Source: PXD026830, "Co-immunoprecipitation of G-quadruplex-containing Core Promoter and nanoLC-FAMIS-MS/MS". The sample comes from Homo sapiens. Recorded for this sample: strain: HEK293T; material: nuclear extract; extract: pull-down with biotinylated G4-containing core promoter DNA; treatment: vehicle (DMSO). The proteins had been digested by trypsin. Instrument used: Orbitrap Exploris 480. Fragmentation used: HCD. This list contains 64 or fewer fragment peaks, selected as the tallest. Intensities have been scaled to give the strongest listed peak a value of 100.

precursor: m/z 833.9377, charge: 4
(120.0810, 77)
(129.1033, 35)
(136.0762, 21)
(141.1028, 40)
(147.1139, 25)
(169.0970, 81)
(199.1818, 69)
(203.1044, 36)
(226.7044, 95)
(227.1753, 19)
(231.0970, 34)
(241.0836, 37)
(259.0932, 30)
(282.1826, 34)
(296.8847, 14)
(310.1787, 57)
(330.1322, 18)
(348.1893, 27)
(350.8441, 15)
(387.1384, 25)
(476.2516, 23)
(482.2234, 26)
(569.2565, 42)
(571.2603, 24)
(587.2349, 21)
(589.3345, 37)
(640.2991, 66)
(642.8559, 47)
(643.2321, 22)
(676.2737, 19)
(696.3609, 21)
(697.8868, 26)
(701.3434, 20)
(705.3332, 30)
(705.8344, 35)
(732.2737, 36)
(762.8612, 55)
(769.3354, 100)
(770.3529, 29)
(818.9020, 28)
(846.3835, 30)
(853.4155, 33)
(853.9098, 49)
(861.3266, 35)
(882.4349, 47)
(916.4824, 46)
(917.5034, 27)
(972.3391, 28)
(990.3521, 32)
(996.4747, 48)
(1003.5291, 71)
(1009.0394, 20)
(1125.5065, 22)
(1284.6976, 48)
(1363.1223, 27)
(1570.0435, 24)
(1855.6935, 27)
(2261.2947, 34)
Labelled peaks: y1+ +K at 147.1139, y4+ +GSG at 348.1893, y5+ +Q at 476.2516, y6+ +I at 589.3345, y10+ at 916.4824, y11+ +S at 1003.5291, y14+ +PAI at 1284.6976, y14++ at 642.8559, b2+ +IL at 227.1753, y1-H2O+ at 129.1033, a2+ at 199.1818
ID: ILPTWMLAEHLSDQNLSVPAISGGNVIQGSGK [0.90]
Modified residues: none | Calculated monoisotopic mass: 3331.7235 Da | Precursor error: -0.5 ppm | Matched intensity: 21% | Backbone bonds with an ion: 8 of 31 | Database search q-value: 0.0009 | Taxon: Homo sapiens | Precursor neutral mass: 3331.722 Da | Stretches of unproven order: P3-V18, P19-I21, G23-V26, G29-G31
Likely also present: TEGDEEAEEEQEENLEASGDYK/3 at m/z 834.34, with b2+ at 231.0970, y2+ at 310.1787, y5+ at 569.2565, y6+ at 640.2991, b7+ at 732.2737, y9+ at 996.4747, y10+ at 1125.5065